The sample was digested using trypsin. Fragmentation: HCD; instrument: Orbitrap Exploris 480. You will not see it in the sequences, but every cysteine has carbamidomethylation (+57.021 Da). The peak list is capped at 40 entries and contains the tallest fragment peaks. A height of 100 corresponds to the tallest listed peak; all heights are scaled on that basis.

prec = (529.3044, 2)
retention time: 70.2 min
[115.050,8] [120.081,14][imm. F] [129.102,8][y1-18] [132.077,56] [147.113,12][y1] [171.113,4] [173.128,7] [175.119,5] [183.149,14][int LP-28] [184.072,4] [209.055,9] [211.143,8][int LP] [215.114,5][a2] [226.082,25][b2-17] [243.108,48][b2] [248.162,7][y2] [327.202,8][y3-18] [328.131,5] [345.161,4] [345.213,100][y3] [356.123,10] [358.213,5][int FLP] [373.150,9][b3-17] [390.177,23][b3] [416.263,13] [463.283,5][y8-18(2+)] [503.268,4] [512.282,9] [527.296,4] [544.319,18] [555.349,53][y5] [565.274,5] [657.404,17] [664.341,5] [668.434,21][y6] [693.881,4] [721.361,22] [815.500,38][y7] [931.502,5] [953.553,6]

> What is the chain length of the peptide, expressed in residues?
Residues: 9.

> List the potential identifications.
{"NQFLPIPTK": "confident"}

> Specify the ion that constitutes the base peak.
The peak at m/z 345.213 is the ion y3, which here means the last 3 residues (PTK), charge 1+.